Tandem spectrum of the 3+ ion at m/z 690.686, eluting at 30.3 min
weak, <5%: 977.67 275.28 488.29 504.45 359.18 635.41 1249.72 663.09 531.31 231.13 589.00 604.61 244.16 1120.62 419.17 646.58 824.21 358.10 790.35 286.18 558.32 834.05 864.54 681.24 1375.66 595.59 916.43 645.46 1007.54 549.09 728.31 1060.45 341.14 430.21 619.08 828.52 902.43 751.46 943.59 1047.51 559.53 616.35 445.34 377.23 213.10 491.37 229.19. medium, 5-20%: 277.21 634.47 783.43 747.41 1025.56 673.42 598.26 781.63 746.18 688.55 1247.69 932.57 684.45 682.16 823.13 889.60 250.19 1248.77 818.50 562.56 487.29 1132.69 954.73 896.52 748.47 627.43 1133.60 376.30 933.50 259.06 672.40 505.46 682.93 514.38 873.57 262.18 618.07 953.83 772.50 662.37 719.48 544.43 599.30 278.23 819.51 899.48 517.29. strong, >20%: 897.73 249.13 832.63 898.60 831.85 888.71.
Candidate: YIMTADKDSLNALEETKK, firm, 99%
Formula: C89H148N22O32S
Theoretical neutral mass: 2069.0351 Da
Share of listed intensity explained: 52%
Bond coverage: 15 of 17
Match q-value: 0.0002
Precursor neutral mass: 2069.036 Da
Stretches of unproven order: Y1-I2
Ion assignments:
249.13: a2
275.28: y2
277.21: b2
376.30: y3
487.29: y4-H2O
616.35: y5-H2O
634.47: y5
635.41: y5 13C
662.37: b12++
688.55: y12++
746.18: y13++
747.41: y6
748.47: y6 13C
781.63: y14++
783.43: b14++
818.50: y7
819.51: y7 13C
823.13: y15-H2O++
831.85: y15++
888.71: y16-H2O++
897.73: y16++
932.57: y8
933.50: y8 13C
1007.54: b9-H2O
1025.56: b9
1120.62: b10-H2O
1132.69: y10
1133.60: y10 13C
1247.69: y11
1248.77: y11 13C

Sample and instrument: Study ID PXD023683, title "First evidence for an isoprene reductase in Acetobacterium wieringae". Experimental condition: organism: enrichment culture (Acetobacterium wieringae and Comamonas sp.); material: cells; medium: H2/bicarbonate minimal medium; treatment: no isoprene; time: 10 days. Proteins were subjected to digestion with trypsin. The measurements used Orbitrap Fusion Lumos as the mass spectrometer and HCD for fragmentation. Expect fragment mass errors of up to 0.5 m/z.